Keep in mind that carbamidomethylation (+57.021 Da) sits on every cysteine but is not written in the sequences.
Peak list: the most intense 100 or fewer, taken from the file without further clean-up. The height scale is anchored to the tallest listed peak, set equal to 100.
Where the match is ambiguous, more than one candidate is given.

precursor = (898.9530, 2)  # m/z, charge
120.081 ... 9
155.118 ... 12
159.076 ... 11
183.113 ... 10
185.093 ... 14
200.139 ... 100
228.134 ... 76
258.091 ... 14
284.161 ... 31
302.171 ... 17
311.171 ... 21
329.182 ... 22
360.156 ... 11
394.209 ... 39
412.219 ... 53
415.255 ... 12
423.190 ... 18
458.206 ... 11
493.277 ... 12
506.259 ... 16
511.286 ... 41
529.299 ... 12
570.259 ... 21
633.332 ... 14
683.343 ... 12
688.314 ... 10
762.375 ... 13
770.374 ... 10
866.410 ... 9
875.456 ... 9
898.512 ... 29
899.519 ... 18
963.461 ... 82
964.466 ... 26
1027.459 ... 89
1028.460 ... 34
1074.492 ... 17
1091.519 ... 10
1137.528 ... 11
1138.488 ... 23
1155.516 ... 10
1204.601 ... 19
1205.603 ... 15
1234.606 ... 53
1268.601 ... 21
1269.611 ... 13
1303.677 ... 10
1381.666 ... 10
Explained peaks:
| m/z | ion |
|---|---|
| 120.081 | imm F |
| 200.139 | a2 |
| 228.134 | b2 |
| 258.091 | internal PC |
| 284.161 | internal TTV-H2O |
| 302.171 | internal TTV |
| 311.171 | b3-H2O |
| 329.182 | b3 |
| 412.219 | b4-H2O |
| 415.255 | internal ITTV |
| 423.190 | y3 |
| 458.206 | internal PCSL |
| 506.259 | y4-CH4SO |
| 511.286 | b5-H2O |
| 529.299 | b5 |
| 570.259 | y4 |
| 683.343 | y5 |
| 770.374 | y6 |
| 866.410 | y7-CH4SO |
| 963.461 | y8-CH4SO |
| 964.466 | y8-CH4SO 13C |
| 1027.459 | y8 |
| 1028.460 | y8 13C |
| 1091.519 | y9-CH4SO |
| 1138.488 | y9-NH3 |
| 1155.516 | y9 |
| 1204.601 | y10-CH4SO |
| 1205.603 | y10-CH4SO 13C |
| 1268.601 | y10 |
| 1269.611 | y10 13C |
| 1303.677 | y11-CH4SO |
What it could be: {"NITTVLQPCSLFM[Oxidation]EK": "99%"}
Mods: oxidation on M13; Elemental formula: C78H129N19O25S2; Monoisotopic mass: 1795.8848 Da; Precursor mass error: +3.7 ppm; From protein: Intermembrane lipid transfer protein VPS13C (VPS13C, Q709C8); Protein positions: 2169-2183; Organism: Homo sapiens

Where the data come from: The sample was sourced from Homo sapiens. Conditions of this sample: clinical group: histologically normal; time: adult; material: pancreas; extract: basic reversed-phase peptide fractionation; method: basic reversed-phase fractionation, LTQ Orbitrap Elite; fraction: 04. The enzyme used for digestion was trypsin. Precursor fragmentation: HCD.